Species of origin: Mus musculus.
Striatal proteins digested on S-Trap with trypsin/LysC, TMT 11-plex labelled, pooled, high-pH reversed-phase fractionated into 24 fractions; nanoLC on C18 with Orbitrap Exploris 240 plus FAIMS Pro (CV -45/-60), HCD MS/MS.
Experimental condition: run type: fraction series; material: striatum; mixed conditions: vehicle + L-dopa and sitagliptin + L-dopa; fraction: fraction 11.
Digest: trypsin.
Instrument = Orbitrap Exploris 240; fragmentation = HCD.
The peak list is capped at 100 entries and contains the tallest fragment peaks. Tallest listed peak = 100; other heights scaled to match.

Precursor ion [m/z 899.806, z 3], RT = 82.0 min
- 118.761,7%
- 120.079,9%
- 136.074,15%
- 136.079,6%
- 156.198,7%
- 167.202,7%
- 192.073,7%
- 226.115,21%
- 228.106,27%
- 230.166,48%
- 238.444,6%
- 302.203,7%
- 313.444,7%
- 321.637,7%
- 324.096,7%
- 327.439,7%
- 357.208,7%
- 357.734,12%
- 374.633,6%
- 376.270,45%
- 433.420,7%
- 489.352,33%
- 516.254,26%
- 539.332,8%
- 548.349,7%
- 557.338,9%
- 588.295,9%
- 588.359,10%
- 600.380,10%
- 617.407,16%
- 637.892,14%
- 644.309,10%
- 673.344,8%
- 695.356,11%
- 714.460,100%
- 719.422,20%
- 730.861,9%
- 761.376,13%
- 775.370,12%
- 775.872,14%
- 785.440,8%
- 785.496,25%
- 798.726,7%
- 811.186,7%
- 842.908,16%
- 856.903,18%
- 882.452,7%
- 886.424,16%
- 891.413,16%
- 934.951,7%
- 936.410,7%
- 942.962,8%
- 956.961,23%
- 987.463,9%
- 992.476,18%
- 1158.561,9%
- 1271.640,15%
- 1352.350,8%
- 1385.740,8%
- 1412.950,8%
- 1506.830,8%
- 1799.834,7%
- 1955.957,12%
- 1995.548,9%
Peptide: [TMT6plex]-GNDQVRFELTC[Carbamidomethyl]YSLAPQIK[TMT6plex] (99%)
Mods: a TMT 6/10/11-plex tag on the N-terminus, carbamidomethylation on C11 and a TMT 6/10/11-plex tag on K19
Molecular formula: C114[13C]8H195N29[15N]2O35S
Calculated mass: 2696.4362 Da
Matched intensity: 61%
Bond coverage: 12 of 18
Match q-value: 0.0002
Taxon: Mus musculus
Measured neutral mass: 2696.396 Da
Stretches of unproven order: G1-D3, V5-E8, L9-T10
Fragment matches: 120.079 [immonium F] | 136.074 [immonium Y] | 226.115 [internal PQ] | 230.166 [whole tag] | 324.096 [internal C[Carbamidomethyl]Y] | 357.734 [y(4)^2] | 376.270 [y(1)] | 489.352 [y(2)] | 516.254 [b(3)] | 588.295 [b(8)^2] | 600.380 [y(3)-NH3] | 617.407 [y(3)] | 644.309 [b(4)] | 695.356 [b(10)^2] | 714.460 [y(4)] | 775.370 [b(11)^2] | 775.872 [b(11)^2 13C] | 785.496 [y(5)] | 856.903 [b(12)^2] | 882.452 [b(6)-NH3] | 891.413 [b(13)-H2O^2] | 956.961 [b(14)^2] | 992.476 [b(15)^2] | 1158.561 [b(8)-NH3] | 1271.640 [b(9)-NH3] | 1799.834 [b(13)]